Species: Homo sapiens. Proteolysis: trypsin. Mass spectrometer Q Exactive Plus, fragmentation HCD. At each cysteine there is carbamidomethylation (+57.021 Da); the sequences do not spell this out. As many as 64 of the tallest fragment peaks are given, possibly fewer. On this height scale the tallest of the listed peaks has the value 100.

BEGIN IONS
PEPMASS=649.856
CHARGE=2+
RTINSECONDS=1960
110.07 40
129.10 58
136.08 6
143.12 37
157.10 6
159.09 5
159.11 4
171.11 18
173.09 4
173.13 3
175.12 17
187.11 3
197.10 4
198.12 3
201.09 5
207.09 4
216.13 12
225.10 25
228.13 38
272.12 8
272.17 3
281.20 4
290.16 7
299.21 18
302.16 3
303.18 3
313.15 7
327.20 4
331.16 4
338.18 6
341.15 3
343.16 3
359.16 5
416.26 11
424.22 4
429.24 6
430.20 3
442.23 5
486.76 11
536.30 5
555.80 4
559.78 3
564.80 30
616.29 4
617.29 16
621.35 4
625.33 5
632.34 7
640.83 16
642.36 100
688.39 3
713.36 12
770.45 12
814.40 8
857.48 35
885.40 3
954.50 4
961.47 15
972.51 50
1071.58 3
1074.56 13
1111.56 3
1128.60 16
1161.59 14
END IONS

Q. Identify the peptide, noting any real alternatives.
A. GLGVDSKPELQR
Certainty: 99%
Also possible: none found

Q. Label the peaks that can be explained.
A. y5 642.36; int(GV-CO) 129.10; y8 972.51; b3 228.13; a2 143.12; y7 857.48; y10 2+ 564.80; b2 171.11; a4 299.21; y1 175.12; y10 1128.60; y6 770.45; int(SK) 216.13; y8 2+ 486.76; y3 416.26; int(GVD) 272.12; int(DSK-H2O) 313.15; y7 2+ 429.24; int(GV) 157.10; y9 2+ 536.30; int(GVDS) 359.16; y5-NH3 625.33; b5 442.23; y11 2+ 621.35; b5-H2O 424.22; int(DSK) 331.16; b4 327.20; y10-H2O 2+ 555.80; y8-H2O 954.50; y9 1071.58; int(SK-H2O) 198.12; y2 303.18
Probable second peptide in the scan: HSIFTPETNPR (2+), giving b2 225.10; y2 272.17; b3 338.18; y6 713.36; y7 814.40; y8 961.47; y9 1074.56; y10 1161.59